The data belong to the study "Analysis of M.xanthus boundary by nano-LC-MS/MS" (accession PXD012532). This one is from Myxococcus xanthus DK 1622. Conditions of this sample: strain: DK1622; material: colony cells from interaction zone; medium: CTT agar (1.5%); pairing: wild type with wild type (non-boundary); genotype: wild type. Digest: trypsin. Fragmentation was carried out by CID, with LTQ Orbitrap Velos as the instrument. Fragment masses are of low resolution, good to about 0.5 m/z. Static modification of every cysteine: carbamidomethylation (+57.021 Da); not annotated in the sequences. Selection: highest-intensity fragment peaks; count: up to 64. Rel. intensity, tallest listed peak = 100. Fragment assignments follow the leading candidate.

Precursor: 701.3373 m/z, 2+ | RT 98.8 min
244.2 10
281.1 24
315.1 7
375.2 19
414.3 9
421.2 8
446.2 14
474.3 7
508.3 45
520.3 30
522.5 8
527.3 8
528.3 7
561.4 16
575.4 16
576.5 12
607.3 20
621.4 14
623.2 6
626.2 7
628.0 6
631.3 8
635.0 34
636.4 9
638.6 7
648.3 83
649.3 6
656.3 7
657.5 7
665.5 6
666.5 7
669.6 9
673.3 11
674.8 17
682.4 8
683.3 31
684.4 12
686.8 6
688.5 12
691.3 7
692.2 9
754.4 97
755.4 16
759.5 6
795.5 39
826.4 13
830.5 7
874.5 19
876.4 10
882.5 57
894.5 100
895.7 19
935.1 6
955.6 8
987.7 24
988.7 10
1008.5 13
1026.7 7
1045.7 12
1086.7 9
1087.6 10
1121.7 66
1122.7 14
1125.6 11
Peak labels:
- 281.1: y2
- 508.3: y4
- 607.3: y5
- 754.4: y6
- 882.5: y7
- 1045.7: y8
- 520.3: b5
- 648.3: b6
- 795.5: b7
- 894.5: b8
- 1008.5: b9
- 1121.7: b10
- 631.3: b6-NH3
- 876.4: b8-H2O
- 692.2: precursor-H2O++
- 649.3: b6 isotope
- 755.4: y6 isotope
- 1122.7: b10 isotope
Call: VDAAYQFVNLFD (confidence 99%)
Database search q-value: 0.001
From protein: Outer membrane protein P1 (MXAN_7040, Q1CWS0)
Organism: Myxococcus xanthus
Measured neutral mass: 1400.660 Da
Termini: one end was not made by the enzyme
Residues whose order the peaks leave open: V1-A4, F11-D12